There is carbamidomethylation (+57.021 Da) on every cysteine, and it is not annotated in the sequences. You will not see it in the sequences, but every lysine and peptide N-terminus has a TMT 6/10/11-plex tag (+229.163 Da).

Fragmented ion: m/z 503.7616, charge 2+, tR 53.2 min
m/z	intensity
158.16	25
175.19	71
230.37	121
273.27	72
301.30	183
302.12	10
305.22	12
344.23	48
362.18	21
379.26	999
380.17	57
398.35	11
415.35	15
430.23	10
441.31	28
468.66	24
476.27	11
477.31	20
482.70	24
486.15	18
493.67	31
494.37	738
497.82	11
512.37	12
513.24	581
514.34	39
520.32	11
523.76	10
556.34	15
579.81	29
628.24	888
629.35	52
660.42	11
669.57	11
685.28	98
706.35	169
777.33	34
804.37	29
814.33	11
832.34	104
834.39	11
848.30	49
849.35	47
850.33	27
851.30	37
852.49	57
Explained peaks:
175.19: y(1)
379.26: y(3)
494.37: y(4)
706.35: y(6)
301.30: b(1)
513.24: b(3)
628.24: b(4)
685.28: b(5)
832.34: b(6)
158.16: y(1)-17
362.18: y(3)-17
477.31: y(4)-17
273.27: a(1)
804.37: a(6)
514.34: b(3) M+1
629.35: b(4) M+1
Potential peptides: {"APDDGFR": 0.99}
Formula: C41[13C]4H68N11[15N]O14 | Intensity explained: 84% | Backbone bonds with an ion: 5 of 6 | Protein: V-type proton ATPase subunit C (PAPYR_2569, A0ABQ8USQ3) | Organism: Paratrimastix pyriformis | Residues the ladder does not order: P2-D3

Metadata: The sample material stems from Paratrimastix pyriformis. The protease used was trypsin. For these measurements the instrument was Orbitrap Fusion and fragmentation was done by CID. Low-resolution MS/MS; allow 0.5 m/z on fragment masses.